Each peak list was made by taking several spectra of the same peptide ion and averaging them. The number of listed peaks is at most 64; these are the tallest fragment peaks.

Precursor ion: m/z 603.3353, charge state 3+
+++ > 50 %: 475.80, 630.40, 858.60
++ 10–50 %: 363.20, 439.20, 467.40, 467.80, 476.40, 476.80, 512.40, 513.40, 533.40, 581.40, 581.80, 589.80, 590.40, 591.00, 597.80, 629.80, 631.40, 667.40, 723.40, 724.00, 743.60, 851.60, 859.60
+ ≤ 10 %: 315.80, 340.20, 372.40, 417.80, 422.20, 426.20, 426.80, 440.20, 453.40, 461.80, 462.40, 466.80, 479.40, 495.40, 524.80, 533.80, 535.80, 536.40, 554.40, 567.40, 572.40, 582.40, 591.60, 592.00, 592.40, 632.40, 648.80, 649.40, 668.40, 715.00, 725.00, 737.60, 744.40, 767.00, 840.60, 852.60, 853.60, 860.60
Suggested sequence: KGVNLPGANVDLPAVSEK
Estimated confidence: 99%
Molecular formula: C79H134N22O26; Explained intensity: 57%; Bond coverage: 10 of 17; Residues the ladder does not order: K1-L5, P6-A8, E17-K18
Ions assigned:
363.20 y3 +SEK
462.40 y4 +V
533.40 y5 +A
630.40 y6 +P
315.80 y6^2
743.60 y7 +L
858.60 y8 +D
479.40 y9^2 +V
536.40 y10^2 +N
512.40 b5
737.60 b8 +PGA
851.60 b9 +N
475.80 b10^2 +V
589.80 b12^2 +DL
723.40 b15^2 +PAV
767.00 b16^2 +S
495.40 b5-NH3
513.40 b5 M+1
631.40 y6 M+1
744.40 y7 M+1
852.60 b9 M+1
859.60 y8 M+1

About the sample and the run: Material from Danio rerio was analysed. These are CID spectra. Fragment tolerance: 0.5 m/z.